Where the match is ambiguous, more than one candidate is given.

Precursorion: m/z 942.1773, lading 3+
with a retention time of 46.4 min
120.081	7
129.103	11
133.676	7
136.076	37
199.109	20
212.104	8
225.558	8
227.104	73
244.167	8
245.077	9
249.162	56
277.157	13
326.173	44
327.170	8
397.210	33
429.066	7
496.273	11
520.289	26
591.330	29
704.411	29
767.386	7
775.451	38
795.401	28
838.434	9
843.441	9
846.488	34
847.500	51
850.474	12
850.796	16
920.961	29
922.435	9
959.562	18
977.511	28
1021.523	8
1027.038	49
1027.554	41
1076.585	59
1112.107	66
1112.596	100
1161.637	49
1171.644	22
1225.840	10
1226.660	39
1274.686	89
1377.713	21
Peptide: YLPEVAVVLRPDGDEPDIAALAPFTR
Posterior probability: 99%
Close rivals: none found
Calculated mass: 2823.4807 Da | Backbone bonds with an ion: 14 of 25 | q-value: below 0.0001 | From protein: Thioredoxin domain-containing protein (C3Y92_11335, A0A4P6HKX5) | Position in protein: 637-662 | Precursor neutral mass: 2823.510 Da
Assigned peaks:
- imm(F), 120.08
- imm(Y), 136.08
- internal PE-CO, 199.11
- internal PE, 227.10
- internal DE, 245.08
- a2, 249.16
- b2, 277.16
- internal PEV, 326.17
- internal PEVA, 397.21
- y4, 520.29
- y5, 591.33
- y6, 704.41
- y7, 775.45
- y8, 846.49
- y17 2+, 920.96
- y9, 959.56
- y18 2+, 977.51
- y19 2+, 1027.04
- y20 2+, 1076.59
- y21 2+, 1112.11
- y22 2+, 1161.64
- y11, 1171.64
- y24 2+, 1274.69

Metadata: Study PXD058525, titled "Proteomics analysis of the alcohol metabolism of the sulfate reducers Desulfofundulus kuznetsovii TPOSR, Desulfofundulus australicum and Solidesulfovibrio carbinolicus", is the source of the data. Recorded for this sample: material: cells; genotype: wild type; treatment: electron donor: methanol; dose: 20 mM; medium: sulfate basal medium with cobalt and vitamin B12; time: mid-exponential phase. The protein sample was treated with trypsin for digestion. Instrument: Orbitrap Exploris 480; fragmentation: HCD.